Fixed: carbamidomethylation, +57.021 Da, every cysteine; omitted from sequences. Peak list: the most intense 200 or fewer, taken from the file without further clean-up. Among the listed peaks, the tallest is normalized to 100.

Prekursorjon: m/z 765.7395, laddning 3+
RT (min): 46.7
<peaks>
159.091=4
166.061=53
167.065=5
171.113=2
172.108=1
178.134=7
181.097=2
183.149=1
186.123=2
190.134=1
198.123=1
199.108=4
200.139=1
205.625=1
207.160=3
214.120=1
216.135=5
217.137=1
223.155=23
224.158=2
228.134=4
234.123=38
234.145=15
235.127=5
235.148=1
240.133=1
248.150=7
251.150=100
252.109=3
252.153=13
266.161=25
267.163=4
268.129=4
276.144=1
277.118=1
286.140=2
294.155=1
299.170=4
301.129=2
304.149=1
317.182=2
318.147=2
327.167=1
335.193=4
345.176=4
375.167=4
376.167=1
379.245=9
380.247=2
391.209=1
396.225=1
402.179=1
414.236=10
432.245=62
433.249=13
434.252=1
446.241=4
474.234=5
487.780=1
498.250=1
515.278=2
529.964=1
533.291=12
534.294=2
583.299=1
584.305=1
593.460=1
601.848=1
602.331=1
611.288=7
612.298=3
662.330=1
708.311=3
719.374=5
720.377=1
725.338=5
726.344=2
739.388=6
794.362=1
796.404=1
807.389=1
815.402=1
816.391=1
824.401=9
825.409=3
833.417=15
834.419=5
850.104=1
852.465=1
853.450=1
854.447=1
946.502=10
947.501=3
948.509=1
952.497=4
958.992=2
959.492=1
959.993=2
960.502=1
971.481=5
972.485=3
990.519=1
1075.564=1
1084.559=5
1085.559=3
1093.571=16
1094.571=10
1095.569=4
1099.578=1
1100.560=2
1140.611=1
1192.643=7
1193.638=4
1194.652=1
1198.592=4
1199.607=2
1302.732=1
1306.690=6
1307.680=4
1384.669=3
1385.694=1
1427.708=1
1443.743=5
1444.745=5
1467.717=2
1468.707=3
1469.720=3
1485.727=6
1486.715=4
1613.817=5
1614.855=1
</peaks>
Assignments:
b_2 251.150
y_4 432.245
int HK 266.161
a_2 223.155
y_9 1093.571
y_2 234.145
y_7 833.417
y_4 13C 433.249
b_2 13C 252.153
y_5 533.291
y_9 13C 1094.571
y_4-H2O 414.236
y_8 946.502
b_3 379.245
y_10 1192.643
y_11 1306.690
y_7 13C 834.419
y_6 719.374
y_2-H2O 216.135
int PGYGV 474.234
y_12 1443.743
y_12 13C 1444.745
int HK 13C 267.163
int IN 228.134
y_10 13C 1193.638
int KPGY 446.241
y_3 335.193
y_9 13C2 1095.569
int PGYG 375.167
y_3-H2O^2 159.091
int TP 199.108
int PTS-H2O 268.129
y_8 13C 947.501
int HN 252.109
int PTS 286.140
int TP-CO 171.113
b_3 13C 380.247
y_17^2 13C2 959.993
int NW 301.129
y_5 13C 534.294
y_17^2 958.992
a_2 13C 224.158
int PGY 318.147
y_5-H2O 515.278
int TP-H2O 181.097
y_3-H2O 317.182
int NV-CO 186.123
y_17^2 13C 959.492
y_6 13C 720.377
y_4 13C2 434.252
y_8 13C2 948.509
b_8 852.465
y_7-H2O 815.402
int PGYG 13C 376.167
y_7-NH3 816.391
y_9-H2O 1075.564
int IN-CO 200.139
y_17^2 13C3 960.502
int NWT 402.179
int HNVF 498.250
int GVH 294.155
y_2-H2O 13C 217.137
y_2 13C 235.148
int NV 214.120
Interpretation: IHKPGYGVHNVFINWTPTSK
P(correct): 0.99
PTMs: none
Theoretical neutral mass: 2294.1960 Da
Mass error: +0.3 ppm
Intensity explained: 64%
Bonds covered: 13 of 19
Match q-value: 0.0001
Measured neutral mass: 2294.197 Da
Order not shown by the fragments: I1-H2, P4-V8, S19-K20

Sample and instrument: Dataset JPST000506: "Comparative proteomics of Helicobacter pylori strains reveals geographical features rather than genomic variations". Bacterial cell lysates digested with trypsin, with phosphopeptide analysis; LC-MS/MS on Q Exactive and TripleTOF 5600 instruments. Recorded for this sample: organism: Helicobacter pylori. Digest: trypsin.